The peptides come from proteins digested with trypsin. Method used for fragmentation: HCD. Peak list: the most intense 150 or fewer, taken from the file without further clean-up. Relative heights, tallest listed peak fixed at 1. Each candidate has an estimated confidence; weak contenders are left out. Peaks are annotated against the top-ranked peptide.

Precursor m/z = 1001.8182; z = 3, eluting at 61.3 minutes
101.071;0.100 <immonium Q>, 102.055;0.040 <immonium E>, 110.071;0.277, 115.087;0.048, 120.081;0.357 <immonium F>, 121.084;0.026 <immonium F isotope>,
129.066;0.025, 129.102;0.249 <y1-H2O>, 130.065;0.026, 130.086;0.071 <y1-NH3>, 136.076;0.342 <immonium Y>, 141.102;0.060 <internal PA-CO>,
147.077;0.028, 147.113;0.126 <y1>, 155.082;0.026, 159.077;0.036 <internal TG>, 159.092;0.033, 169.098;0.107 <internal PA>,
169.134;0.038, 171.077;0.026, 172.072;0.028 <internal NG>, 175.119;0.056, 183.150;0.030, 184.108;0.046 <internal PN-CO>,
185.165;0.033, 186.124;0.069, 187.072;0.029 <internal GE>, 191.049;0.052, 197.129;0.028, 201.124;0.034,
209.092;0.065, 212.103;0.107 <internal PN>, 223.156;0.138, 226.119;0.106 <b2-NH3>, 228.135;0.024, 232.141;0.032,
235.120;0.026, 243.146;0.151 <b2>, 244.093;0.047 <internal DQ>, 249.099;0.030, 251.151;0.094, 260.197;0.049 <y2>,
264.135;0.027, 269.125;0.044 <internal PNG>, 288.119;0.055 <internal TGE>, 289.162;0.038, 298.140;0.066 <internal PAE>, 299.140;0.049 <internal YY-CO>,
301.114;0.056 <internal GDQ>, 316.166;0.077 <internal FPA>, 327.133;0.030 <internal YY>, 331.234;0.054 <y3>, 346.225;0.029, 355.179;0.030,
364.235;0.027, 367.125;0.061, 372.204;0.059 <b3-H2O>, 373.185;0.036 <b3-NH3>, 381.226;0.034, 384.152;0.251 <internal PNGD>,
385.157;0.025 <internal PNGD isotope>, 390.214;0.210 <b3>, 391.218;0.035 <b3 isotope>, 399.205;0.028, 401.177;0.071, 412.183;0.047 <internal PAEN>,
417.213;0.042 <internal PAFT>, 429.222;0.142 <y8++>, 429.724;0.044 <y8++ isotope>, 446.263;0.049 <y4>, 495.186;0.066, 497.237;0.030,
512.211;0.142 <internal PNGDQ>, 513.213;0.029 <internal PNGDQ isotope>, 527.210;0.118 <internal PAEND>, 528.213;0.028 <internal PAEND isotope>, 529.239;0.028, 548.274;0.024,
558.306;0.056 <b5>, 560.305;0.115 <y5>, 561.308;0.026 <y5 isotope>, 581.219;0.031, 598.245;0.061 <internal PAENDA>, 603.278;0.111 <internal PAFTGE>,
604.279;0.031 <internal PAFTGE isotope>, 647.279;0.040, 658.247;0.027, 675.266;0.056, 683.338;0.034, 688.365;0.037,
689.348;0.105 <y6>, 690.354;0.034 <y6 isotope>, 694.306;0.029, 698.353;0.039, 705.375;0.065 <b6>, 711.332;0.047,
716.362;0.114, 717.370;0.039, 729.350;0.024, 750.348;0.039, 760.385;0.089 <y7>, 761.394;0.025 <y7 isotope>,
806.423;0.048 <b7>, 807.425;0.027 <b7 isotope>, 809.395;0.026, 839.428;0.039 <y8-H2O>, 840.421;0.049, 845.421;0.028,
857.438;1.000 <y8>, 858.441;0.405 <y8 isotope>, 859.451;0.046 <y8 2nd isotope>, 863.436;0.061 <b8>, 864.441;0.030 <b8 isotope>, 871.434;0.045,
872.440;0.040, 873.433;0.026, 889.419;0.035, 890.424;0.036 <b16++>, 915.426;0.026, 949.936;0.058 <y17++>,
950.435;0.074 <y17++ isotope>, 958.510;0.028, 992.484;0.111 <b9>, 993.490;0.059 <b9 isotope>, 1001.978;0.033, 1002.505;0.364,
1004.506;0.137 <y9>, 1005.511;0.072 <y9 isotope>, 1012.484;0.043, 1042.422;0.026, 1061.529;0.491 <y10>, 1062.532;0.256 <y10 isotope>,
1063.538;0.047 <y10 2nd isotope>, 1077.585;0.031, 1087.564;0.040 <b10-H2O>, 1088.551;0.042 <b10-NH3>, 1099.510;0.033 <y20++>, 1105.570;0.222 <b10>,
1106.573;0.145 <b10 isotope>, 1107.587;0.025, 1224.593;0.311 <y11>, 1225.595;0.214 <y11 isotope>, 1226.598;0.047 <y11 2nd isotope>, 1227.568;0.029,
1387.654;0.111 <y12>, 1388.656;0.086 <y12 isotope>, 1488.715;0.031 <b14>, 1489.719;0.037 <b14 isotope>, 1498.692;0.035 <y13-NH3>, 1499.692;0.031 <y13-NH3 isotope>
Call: NKFPAFTGELPNGDQYYGFPAENDALK, 90%
Modified residues: none; Calculated mass: 3002.4087 Da; Mass error: +8.0 ppm; Share of listed intensity explained: 74%; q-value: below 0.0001